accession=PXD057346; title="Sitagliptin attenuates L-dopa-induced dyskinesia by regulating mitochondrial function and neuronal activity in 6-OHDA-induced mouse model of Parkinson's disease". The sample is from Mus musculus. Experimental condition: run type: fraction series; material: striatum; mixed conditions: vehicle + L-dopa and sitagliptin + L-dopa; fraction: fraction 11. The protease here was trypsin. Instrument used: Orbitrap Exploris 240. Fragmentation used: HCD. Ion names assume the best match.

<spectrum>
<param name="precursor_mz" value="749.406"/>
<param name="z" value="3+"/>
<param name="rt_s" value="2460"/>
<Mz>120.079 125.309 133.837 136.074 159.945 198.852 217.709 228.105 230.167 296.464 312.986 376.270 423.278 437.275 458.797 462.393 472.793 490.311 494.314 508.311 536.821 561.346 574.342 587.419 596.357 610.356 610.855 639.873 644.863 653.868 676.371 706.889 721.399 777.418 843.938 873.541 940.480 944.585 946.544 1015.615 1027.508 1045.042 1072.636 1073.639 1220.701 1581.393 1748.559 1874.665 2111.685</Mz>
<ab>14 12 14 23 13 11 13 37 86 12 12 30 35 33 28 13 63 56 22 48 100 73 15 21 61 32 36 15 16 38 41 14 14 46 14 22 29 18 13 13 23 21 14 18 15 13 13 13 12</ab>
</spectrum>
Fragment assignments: 376.270 = y1 +K(tmt); 490.311 = y2 +N; 561.346 = y3 +A; 676.371 = y4 +D; 777.418 = y5 +T; 940.480 = y6 +Y; 1027.508 = y7 +S; 587.419 = b1 +(tmt)-K(tmt); 873.541 = b4 +TGQ; 437.275 = b4++; 944.585 = b5 +A; 472.793 = b5++; 1015.615 = b6 +A; 508.311 = b6++; 1072.636 = b7 +G; 536.821 = b7++; 610.356 = b8++ +F; 653.868 = b9++ +S; 644.863 = b9-H2O++; 120.079 = imm(F); 136.074 = imm(Y); 230.167 = intact tag; 610.855 = b8++ iso1; 1073.639 = b7 iso1
Putative peptide: (tmt)-K(tmt)TGQAAGFSYTDANK(tmt) 0.99
PTMs: a TMT 6/10/11-plex tag on the N-terminus, a TMT 6/10/11-plex tag on K1 and a TMT 6/10/11-plex tag on K15
Theoretical neutral mass: 2245.2311 Da
Intensity explained: 66%
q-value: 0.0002
Protein: Cytochrome c, somatic (Cycs, P62897)
Protein's organism: Mus musculus
Neutral mass: 2245.196 Da
Order not shown by the fragments: T2-Q4